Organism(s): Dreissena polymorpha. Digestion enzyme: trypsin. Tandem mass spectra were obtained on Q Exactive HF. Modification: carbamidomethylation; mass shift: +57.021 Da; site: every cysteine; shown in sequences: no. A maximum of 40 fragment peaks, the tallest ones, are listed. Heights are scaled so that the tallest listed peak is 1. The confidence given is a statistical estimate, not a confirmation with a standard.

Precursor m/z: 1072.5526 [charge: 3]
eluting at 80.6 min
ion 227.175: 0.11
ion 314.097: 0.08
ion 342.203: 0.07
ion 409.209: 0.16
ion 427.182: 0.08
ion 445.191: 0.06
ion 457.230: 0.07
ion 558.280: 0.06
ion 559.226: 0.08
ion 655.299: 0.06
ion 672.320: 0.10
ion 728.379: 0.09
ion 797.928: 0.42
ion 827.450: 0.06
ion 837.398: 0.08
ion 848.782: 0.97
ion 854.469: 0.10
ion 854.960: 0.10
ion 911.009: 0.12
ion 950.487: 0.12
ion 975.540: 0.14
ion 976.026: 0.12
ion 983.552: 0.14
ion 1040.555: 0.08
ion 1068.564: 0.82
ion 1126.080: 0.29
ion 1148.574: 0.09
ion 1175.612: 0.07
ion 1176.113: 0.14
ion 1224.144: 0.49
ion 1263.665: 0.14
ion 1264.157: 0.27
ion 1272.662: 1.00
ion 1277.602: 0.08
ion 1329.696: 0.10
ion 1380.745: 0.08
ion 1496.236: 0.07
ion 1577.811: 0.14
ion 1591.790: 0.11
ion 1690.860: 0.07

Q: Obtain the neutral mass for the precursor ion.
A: Take the m/z, subtract 1.00728, multiply what remains by 3, and you get 3214.636 Da.

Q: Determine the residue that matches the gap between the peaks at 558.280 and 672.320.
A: Observed difference: 114.040. Matching residue: asparagine (N). Residue mass: 114.043.

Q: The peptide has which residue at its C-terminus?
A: Arginine, i.e. R.

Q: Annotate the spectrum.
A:
m/z 728.379: y6
m/z 827.450: y7
m/z 983.552: y8
m/z 797.928: y15²⁺
m/z 854.469: y16²⁺
m/z 911.009: y17²⁺
m/z 975.540: y18²⁺
m/z 1068.564: y20²⁺
m/z 1126.080: y21²⁺
m/z 1175.612: y22²⁺
m/z 1224.144: y23²⁺
m/z 1272.662: y24²⁺
m/z 1329.696: y25²⁺
m/z 227.175: b2
m/z 342.203: b3
m/z 457.230: b4
m/z 558.280: b5
m/z 672.320: b6
m/z 1577.811: y15-NH3
m/z 1263.665: y24-H2O²⁺
m/z 1264.157: y24-NH3²⁺
m/z 655.299: b6-NH3
m/z 409.209: internal PPVD
m/z 445.191: internal LDDT
m/z 1176.113: y22²⁺ M+1

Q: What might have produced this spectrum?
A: ILDDTNPPVDGEELIPALTGGDRVPWAQAR 0.99

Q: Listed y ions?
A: y6, y7, y8, y15, y16, y17, y18, y20, y21, y22, y23, y24 and y25.

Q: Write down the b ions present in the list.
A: b2, b3, b4, b5 and b6.

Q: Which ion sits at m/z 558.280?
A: It is b5 at m/z 558.280: the first 5 residues (ILDDT), charge 1+.